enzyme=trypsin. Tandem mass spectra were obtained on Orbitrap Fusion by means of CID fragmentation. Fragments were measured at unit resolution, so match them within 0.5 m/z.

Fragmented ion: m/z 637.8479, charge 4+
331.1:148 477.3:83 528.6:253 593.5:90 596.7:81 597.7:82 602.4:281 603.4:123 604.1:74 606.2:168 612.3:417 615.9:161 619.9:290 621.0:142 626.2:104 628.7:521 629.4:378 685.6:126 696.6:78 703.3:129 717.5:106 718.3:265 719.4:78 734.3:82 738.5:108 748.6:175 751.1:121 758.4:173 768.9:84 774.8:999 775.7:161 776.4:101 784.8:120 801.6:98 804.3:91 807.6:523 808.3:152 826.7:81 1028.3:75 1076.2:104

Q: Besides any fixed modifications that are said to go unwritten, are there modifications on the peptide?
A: Reportable modification: yes; carbamidomethylation on C15.

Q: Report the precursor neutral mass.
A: Mass (neutral) 2547.362 Da, computed as (m/z − 1.00728) × 4.

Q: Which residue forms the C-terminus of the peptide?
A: The residue is lysine (K).

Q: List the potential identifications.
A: KVAVVDDRPQVGGNC(cam)THLGTIPSK
Match probability: 99%

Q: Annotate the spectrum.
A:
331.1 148 y3
477.3 83 y9^2
528.6 253 ?
593.5 90 ?
596.7 81 ?
597.7 82 ?
602.4 281 y6
603.4 123 y6 13C
604.1 74 b11^2
606.2 168 ?
612.3 417 b6
615.9 161 ?
619.9 290 ?
621.0 142 ?
626.2 104 ?
628.7 521 ?
629.4 378 ?
685.6 126 ?
696.6 78 ?
703.3 129 ?
717.5 106 ?
718.3 265 b14^2
719.4 78 ?
734.3 82 ?
738.5 108 ?
748.6 175 ?
751.1 121 ?
758.4 173 ?
768.9 84 ?
774.8 999 y22^3
775.7 161 ?
776.4 101 ?
784.8 120 y15^2
801.6 98 b23^3 or y23-H2O^3
804.3 91 ?
807.6 523 y23^3
808.3 152 ?
826.7 81 ?
1028.3 75 ?
1076.2 104 y20^2

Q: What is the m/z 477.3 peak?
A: Ion y9^2 is the peak at m/z 477.3: the last 9 residues (THLGTIPSK), charge 2+.